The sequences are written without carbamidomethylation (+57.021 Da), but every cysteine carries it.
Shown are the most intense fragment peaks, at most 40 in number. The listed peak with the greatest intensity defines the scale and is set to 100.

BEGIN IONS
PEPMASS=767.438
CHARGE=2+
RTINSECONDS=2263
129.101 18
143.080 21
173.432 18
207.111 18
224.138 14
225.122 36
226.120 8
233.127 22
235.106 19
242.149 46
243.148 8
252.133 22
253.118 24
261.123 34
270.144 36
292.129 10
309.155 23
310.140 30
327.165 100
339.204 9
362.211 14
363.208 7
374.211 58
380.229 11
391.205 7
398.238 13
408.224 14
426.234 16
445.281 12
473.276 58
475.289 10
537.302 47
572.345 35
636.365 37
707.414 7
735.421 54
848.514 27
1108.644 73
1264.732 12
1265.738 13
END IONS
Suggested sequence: no confident match
Neutral mass: 1532.861 Da

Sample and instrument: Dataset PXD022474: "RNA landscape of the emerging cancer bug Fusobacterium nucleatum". The sample originates from Fusobacterium nucleatum subsp. nucleatum ATCC 23726. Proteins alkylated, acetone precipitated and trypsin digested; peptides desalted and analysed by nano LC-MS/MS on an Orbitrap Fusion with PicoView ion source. Protease: trypsin. The peptide ions were fragmented by HCD; the mass spectrometer was Orbitrap Fusion.